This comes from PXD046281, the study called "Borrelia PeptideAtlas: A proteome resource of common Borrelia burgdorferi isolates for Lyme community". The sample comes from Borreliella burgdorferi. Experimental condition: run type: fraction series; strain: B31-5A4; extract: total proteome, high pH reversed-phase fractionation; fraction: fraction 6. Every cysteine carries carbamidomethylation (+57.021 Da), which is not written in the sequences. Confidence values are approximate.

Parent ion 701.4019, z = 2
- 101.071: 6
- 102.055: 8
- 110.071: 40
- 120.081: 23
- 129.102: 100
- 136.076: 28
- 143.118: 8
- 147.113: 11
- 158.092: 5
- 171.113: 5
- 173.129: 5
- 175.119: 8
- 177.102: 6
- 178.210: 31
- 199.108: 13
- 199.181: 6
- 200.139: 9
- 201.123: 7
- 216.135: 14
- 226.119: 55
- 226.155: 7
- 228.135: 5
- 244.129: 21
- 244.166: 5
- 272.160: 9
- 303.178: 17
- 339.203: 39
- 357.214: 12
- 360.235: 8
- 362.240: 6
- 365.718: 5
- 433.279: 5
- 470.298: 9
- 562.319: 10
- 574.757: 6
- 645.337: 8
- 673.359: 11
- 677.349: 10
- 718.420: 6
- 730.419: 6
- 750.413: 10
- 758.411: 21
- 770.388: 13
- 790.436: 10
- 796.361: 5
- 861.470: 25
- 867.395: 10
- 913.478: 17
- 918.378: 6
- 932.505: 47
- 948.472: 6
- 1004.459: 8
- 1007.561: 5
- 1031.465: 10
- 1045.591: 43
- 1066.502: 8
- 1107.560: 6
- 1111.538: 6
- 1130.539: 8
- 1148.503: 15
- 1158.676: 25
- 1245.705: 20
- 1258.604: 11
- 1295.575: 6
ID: no confident match
Precursor neutral mass: 1400.789 Da